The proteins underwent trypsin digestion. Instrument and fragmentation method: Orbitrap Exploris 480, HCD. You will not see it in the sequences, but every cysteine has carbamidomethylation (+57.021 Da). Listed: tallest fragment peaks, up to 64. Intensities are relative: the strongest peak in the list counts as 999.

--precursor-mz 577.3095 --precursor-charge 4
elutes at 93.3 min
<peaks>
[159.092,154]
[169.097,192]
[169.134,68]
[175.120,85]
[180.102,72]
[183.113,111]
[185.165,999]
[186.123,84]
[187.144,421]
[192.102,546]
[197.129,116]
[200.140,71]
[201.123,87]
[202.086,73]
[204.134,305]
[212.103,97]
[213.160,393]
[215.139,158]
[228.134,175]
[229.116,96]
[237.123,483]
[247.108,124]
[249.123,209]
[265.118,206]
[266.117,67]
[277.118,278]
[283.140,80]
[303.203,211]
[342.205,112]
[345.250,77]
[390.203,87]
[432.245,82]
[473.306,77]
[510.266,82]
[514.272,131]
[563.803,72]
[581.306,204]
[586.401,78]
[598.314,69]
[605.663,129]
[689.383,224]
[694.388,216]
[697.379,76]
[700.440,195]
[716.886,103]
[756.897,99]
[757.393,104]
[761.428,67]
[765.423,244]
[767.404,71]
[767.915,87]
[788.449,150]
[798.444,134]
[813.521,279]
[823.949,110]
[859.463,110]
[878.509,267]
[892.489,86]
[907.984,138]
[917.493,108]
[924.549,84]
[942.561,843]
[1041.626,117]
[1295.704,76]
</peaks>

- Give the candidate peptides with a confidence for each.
  YTINPALTHGIAHEVGSIEVGK
Probability: 99%
Other candidates: -

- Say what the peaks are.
  y2-H2O (186.123), y2 (204.134), a2 (237.123), b2-H2O (247.108), b2 (265.118), int NPA (283.140), y3 (303.203), y4 (432.245), y18 3+ (605.663), y7 (689.383), y14 2+ (716.886), y15 2+ (767.404), y8 (788.449), y16 2+ (823.949), y17 2+ (859.463), y18 2+ (907.984), y9 (917.493), y13 (1295.704)
Likely also present: LVELNLQVVK (2+), giving b2 (213.160), b3 (342.205), y3 (345.250), y4 (473.306), y6 (700.440), y7 (813.521), y8 (942.561), y9 (1041.626)